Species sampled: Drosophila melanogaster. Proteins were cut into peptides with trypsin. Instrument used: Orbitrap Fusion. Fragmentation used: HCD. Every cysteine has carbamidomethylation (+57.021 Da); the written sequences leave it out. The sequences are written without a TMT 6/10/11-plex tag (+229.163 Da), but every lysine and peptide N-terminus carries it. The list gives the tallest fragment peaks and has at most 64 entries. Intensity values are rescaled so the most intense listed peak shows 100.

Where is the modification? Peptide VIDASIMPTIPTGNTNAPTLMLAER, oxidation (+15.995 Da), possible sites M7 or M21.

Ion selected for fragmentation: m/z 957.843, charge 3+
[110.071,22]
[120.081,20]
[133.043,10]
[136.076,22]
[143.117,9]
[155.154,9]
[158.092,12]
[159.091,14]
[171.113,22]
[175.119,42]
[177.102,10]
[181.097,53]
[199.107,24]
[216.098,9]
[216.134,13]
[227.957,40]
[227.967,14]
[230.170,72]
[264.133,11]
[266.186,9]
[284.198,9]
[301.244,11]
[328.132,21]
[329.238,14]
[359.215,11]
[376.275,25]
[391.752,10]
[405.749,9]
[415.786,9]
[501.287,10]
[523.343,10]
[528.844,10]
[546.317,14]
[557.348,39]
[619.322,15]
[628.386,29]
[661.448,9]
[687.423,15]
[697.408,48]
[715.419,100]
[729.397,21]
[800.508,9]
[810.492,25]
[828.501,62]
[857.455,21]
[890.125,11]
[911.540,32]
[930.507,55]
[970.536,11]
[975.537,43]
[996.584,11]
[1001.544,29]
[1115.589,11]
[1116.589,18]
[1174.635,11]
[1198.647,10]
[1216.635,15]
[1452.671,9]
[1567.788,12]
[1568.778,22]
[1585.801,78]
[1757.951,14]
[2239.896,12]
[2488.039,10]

site: M7 | peptide: VIDASIM[+15.9949]PTIPTGNTNAPTLMLAER. The fragment evidence, y8 at 930.507, b7 at 975.537 and y15 at 1585.801, agrees with M7 but not with M21.

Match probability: 99%
Interpreted peaks:
* 158.092 = y1-NH3
* 171.113 = int PT-CO
* 175.119 = y1
* 181.097 = int PT-H2O
* 199.107 = int PT
* 216.098 = int NT
* 230.170 = intact tag
* 301.244 = a1
* 329.238 = b1
* 557.348 = b3
* 619.322 = y5
* 628.386 = b4
* 687.423 = a5
* 697.408 = b5-H2O
* 715.419 = b5
* 800.508 = a6
* 810.492 = b6-H2O
* 828.501 = b6
* 911.540 = b7-CH4SO
* 930.507 = y8
* 975.537 = b7
* 1001.544 = y9
* 1115.589 = y10
* 1216.635 = y11
* 1567.788 = y15-H2O
* 1568.778 = y15-NH3
* 1585.801 = y15